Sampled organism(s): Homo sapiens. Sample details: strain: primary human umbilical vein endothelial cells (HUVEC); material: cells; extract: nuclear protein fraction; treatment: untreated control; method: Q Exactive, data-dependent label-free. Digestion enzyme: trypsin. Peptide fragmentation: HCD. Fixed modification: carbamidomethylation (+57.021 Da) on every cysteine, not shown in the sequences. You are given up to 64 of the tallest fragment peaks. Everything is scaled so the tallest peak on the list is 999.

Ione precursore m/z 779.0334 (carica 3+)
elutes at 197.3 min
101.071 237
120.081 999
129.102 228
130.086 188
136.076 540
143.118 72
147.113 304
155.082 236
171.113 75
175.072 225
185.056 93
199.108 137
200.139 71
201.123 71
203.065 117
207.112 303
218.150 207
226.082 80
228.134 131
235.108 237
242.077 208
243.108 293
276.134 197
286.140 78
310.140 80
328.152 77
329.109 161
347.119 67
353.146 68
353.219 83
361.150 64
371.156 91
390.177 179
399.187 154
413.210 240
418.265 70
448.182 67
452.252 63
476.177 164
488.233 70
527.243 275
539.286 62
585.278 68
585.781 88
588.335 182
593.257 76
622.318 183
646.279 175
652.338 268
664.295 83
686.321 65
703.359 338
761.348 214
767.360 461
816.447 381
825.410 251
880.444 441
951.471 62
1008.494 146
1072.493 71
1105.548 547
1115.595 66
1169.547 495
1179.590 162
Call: DSGSFVAFQNIPGSELM(+15.99)SSFAK 99%
Modifications: oxidation on M17
Chemical formula: C103H155N25O35S
Calculated monoisotopic mass: 2334.0838 Da
Precursor mass error: -2.3 ppm
Share of listed intensity explained: 47%
Bonds covered: 11 of 21
Observed mass: 2334.078 Da
Peak identities: 147.113 is y1; 218.150 is y2; 452.252 is y4; 539.286 is y5; 686.321 is y6; 1072.493 is y10; 1169.547 is y11; 585.278 is y11^2; 203.065 is b2; 347.119 is b4; 593.257 is b6; 664.295 is b7; 129.102 is y1-18; 130.086 is y1-17; 200.139 is y2-18; 201.123 is y2-17; 622.318 is y6-64; 1008.494 is y10-64; 1105.548 is y11-64; 185.056 is b2-18; 242.077 is b3-18; 329.109 is b4-18; 476.177 is b5-18; 646.279 is b7-18; 175.072 is a2; 371.156 is internal PGSE; 390.177 is internal FQN; 101.071 is Imm-Q; 120.081 is Imm-F; 585.781 is y11^2 13C